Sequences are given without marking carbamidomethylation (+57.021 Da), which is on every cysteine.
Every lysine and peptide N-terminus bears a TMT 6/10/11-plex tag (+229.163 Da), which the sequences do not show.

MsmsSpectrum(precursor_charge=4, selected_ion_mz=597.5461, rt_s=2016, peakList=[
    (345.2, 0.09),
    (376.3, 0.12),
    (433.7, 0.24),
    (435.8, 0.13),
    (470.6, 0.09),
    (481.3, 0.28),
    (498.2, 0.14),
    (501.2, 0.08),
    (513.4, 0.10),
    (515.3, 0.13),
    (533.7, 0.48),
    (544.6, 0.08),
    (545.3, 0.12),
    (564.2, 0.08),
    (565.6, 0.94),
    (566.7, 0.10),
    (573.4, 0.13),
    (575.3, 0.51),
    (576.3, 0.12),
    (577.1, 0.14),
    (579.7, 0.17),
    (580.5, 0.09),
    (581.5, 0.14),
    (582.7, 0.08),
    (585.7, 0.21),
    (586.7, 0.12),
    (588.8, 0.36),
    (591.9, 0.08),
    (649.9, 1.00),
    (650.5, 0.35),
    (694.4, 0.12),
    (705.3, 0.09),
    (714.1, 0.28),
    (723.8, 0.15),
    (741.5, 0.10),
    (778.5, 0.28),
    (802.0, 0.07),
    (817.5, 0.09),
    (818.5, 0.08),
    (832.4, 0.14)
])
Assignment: SEEPCEQPLLVHPSGDHAR - 90%
Elemental formula: C98[13C]4H160N29[15N]O34S; Theoretical neutral mass: 2386.1538 Da; Precursor mass error: +0.6 ppm; Share of listed intensity explained: 34%; Backbone bonds with an ion: 5 of 18; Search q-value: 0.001; Source protein: Ubiquitin carboxyl-terminal hydrolase 42 (USP42, Q9H9J4); Location: 863-881; Species: Homo sapiens; Order not shown by the fragments: S1-E3, P4-C5, P8-G15, D16-R19
Labelled peaks: 498.2 y4 | 649.9 y12^2+ | 714.1 y13^2+ | 778.5 y14^2+ | 575.3 b3 | 832.4 b5 | 481.3 y4-NH3 or b6^2+ | 576.3 b3 iso1

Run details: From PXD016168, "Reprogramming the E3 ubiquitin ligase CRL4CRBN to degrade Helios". The sample analysed here came from Homo sapiens. Sample conditions: run type: fraction series; strain: Jurkat; material: cells; health: T-cell acute lymphoblastic leukemia cell line; time: 4 hours; tmt channels: vehicle (DMSO) x3, ALV1 1 µM, ALV2 1 µM; fraction: 16. The proteins had been digested by trypsin. Acquisition details: instrument Orbitrap Fusion Lumos, fragmentation CID. Fragments were measured at unit resolution, so match them within 0.5 m/z.